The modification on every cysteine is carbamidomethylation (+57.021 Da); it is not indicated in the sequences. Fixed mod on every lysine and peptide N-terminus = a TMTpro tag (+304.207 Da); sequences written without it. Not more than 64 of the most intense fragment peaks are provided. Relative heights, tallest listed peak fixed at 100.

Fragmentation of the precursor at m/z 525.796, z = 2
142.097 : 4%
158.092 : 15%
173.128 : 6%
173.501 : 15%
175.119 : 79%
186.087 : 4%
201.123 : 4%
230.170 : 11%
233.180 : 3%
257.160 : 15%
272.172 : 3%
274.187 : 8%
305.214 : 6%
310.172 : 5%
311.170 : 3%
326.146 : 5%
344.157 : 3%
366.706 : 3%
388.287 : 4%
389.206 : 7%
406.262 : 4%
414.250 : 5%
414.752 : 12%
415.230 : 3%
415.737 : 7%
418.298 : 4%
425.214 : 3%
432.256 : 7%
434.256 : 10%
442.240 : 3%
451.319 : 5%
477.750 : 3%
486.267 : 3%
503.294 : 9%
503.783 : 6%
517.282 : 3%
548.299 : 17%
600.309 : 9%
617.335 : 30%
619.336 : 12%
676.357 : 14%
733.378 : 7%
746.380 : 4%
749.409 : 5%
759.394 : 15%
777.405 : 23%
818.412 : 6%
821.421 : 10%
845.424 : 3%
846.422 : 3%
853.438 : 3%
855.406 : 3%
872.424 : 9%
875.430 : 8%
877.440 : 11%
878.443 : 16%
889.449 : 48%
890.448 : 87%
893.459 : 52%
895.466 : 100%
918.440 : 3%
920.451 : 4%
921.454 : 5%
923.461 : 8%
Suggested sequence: ENAGTVR
Chance of being right: 99%
Other possibilities: n/a
Molecular formula: C37[13C]7H76N12[15N]2O15
Theoretical neutral mass: 1049.5790 Da
From protein: Protein pelota homolog (Pelo, Q5XIP1)
Location: 338-344
Species: Rattus norvegicus
Assignments:
158.092  y1-NH3
175.119  y1
257.160  y2-NH3
274.187  y2
305.214  whole tag
344.157  internal NAGT
406.262  a1
415.230  y4-NH3
432.256  y4
434.256  b1
486.267  y5-NH3
503.294  y5
517.282  parent-NH3^2
548.299  b2
600.309  y6-NH3
617.335  y6
619.336  b3
676.357  b4
749.409  a5
759.394  b5-H2O
777.405  b5

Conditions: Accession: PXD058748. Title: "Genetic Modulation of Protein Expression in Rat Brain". The biological source of the sample is Rattus norvegicus. Sample conditions: material: whole brain. The protease here was trypsin. Run on Orbitrap Fusion, fragmented with HCD.